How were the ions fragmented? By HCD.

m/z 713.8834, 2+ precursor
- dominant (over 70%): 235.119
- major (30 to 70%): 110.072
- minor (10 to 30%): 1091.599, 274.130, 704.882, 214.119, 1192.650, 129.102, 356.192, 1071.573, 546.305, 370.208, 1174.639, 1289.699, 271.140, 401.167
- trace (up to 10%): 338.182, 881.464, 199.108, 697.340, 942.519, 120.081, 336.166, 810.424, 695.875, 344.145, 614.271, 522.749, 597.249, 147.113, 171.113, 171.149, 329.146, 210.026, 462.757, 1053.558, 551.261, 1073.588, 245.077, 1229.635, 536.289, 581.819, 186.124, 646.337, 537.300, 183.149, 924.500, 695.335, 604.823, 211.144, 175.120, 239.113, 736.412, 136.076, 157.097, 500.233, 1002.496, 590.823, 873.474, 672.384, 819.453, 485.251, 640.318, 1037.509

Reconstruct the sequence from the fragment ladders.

The precursor sits at m/z 713.8834 with charge 2+, so the neutral mass is 1425.752 Da.

y-ion ladder, read starting at the C-terminus, from H2O plus a proton (19.018):
y 356.192: +337.174 = an open gap
y 640.318: +284.126 = a gap (could be F + H, in either order)
y 697.340: +57.022 = G
y 810.424: +113.084 = L/I
y 881.464: +71.040 = A
y 1091.599: +210.135 = a gap (could be L/I + P, in either order)
y 1192.650: +101.051 = T
y 1289.699: +97.049 = P
From: last y ion; to: whole peptide (MH+); difference: 137.06 = H

With a proton (1.007) as the starting point, the b ladder from the N-terminus reads:
b2 235.119: +234.112 = a gap (could be A + Y, or F + S, or H + P, in either order)
b3 336.166: +101.047 = T
b5 546.305: +210.139 = a gap (could be L/I + P, in either order)
b 924.500: +378.195 = an open gap
b 1071.573: +147.073 = F
Going from the last b ion to the whole peptide (MH+ minus water): 337.18 = an open gap

Between the cleavages of b 924.500 and y 640.318, by the precursor mass: 137.05 = H

Together the steps give HPT{210.139}ALGHF{337.174}, with each open stretch written as its mass. I and L are not distinguished.

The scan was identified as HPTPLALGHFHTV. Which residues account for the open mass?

210.139 = PL (calculated 210.137)
337.174 = HTV (calculated 337.175)
Calculated mass 1425.752 Da; observed 1425.752 Da.

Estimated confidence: 0.99
Assigned peaks: 110.072 immonium H, 120.081 immonium F, 171.113 internal LG, 183.149 internal PL-CO, 199.108 internal PT, 211.144 internal PL, 235.119 b2, 239.113 internal HT, 336.166 b3, 338.182 y3-H2O, 356.192 y3, 462.757 b9^2+, 485.251 y4-H2O, 536.289 b10^2+, 537.300 y10-H2O^2+, 546.305 b5, 604.823 b11^2+, 640.318 y5, 646.337 b12-H2O^2+, 697.340 y6, 704.882 precursor-H2O^2+, 810.424 y7, 881.464 y8, 924.500 b9, 1053.558 b10-H2O, 1071.573 b10, 1073.588 y10-H2O, 1091.599 y10, 1174.639 y11-H2O, 1192.650 y11, 1289.699 y12